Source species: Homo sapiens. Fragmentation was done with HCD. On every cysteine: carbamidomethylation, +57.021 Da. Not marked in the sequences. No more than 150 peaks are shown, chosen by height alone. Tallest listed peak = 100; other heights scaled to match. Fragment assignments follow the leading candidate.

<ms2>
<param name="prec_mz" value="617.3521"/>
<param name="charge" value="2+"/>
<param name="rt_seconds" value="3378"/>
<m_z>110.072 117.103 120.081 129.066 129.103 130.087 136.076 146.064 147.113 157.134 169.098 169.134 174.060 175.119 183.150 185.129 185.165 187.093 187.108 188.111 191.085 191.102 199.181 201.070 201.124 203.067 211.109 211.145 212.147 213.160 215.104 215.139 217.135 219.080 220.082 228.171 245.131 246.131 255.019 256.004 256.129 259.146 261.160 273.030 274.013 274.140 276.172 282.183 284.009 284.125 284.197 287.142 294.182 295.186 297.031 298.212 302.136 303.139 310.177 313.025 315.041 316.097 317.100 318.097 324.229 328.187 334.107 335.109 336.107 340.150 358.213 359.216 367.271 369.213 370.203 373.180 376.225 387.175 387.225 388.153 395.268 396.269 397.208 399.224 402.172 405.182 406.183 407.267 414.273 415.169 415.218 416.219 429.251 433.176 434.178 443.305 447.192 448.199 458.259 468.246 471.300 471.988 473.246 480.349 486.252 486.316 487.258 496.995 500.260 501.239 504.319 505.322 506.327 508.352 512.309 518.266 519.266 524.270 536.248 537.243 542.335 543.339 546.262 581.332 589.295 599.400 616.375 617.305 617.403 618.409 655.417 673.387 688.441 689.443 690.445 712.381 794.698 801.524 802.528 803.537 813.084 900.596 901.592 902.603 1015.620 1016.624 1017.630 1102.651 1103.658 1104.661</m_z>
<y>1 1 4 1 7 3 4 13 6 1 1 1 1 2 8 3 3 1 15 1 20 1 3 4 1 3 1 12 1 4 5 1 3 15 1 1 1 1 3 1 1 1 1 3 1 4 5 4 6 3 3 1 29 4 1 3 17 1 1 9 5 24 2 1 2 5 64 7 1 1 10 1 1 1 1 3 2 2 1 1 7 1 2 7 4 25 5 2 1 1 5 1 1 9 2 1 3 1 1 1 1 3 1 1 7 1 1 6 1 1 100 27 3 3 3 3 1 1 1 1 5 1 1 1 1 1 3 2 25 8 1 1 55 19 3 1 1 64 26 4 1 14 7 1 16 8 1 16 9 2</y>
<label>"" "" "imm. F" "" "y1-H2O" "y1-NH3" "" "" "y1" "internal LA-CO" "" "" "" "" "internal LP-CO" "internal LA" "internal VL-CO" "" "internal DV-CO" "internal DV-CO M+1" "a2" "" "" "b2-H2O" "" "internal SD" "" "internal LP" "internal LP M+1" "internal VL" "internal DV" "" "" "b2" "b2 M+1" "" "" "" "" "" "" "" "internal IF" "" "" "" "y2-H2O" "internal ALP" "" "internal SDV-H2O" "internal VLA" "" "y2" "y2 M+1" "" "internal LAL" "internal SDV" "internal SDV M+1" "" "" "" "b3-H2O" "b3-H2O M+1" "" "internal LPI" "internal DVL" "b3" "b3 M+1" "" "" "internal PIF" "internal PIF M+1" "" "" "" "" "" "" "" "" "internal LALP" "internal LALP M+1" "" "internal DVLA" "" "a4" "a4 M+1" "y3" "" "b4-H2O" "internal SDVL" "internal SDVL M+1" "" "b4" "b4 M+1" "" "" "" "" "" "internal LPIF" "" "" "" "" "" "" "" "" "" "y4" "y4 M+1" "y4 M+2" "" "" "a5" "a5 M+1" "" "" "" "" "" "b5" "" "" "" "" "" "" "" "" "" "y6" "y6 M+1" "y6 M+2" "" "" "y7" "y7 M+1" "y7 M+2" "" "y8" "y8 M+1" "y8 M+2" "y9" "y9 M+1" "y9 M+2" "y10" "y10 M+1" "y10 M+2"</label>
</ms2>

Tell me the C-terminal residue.
The residue is lysine (K).

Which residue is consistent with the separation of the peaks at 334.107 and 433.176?
The observed gap, 99.069, agrees with the residue mass of valine (V), 99.068.

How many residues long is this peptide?
11 residues in total.

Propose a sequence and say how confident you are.
  MSDVLALPIFK [99%]

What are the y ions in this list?
y1, y2, y3, y4, y6, y7, y8, y9 and y10.